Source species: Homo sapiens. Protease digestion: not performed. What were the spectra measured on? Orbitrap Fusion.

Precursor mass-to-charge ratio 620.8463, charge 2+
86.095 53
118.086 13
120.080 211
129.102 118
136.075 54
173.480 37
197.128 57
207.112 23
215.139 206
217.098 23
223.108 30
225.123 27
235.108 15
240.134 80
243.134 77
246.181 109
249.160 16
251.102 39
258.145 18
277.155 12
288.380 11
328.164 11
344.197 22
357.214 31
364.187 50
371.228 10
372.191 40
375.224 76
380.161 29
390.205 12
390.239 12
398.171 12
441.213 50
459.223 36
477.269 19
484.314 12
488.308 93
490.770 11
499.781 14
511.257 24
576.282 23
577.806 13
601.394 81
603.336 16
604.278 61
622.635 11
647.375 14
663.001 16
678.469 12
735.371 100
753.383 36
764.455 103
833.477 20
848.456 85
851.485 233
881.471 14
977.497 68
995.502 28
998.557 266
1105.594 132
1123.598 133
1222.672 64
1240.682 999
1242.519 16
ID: ELFSYLIEKV
Match probability: 0.99
Chemical formula: C60H93N11O17
Monoisotopic mass: 1239.6751 Da
Precursor mass error: +2.4 ppm
Bond coverage: 8 of 9
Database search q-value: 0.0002
Protein's organism: Homo sapiens
Order not shown by the fragments: E1-L2
Peaks accounted for:
86.095 53 imm L/I
118.086 13 y1
120.080 211 imm F
129.102 118 none
136.075 54 imm Y
173.480 37 none
197.128 57 none
207.112 23 internal FS-CO
215.139 206 a2
217.098 23 internal FS-H2O
223.108 30 internal SY-CO
225.123 27 b2-H2O
235.108 15 internal FS
240.134 80 internal EK-H2O
243.134 77 b2
246.181 109 y2
249.160 16 internal YL-CO
251.102 39 internal SY
258.145 18 internal EK
277.155 12 internal YL
288.380 11 none
328.164 11 none
344.197 22 none
357.214 31 y3-H2O
364.187 50 internal SYL
371.228 10 internal IEK
372.191 40 b3-H2O
375.224 76 y3
380.161 29 internal FSY-H2O
390.205 12 b3
390.239 12 internal YLI
398.171 12 internal FSY
441.213 50 none
459.223 36 b4-H2O
477.269 19 internal SYLI
484.314 12 internal LIEK
488.308 93 y4
490.770 11 none
499.781 14 y8++
511.257 24 internal LFSY
576.282 23 none
577.806 13 none
601.394 81 y5
603.336 16 none
604.278 61 none
622.635 11 none
647.375 14 none
663.001 16 none
678.469 12 none
735.371 100 b6-H2O
753.383 36 b6
764.455 103 y6
833.477 20 y7-H2O
848.456 85 b7-H2O
851.485 233 y7
881.471 14 none
977.497 68 b8-H2O
995.502 28 b8
998.557 266 y8
1105.594 132 b9-H2O
1123.598 133 b9
1222.672 64 none
1240.682 999 precursor
1242.519 16 none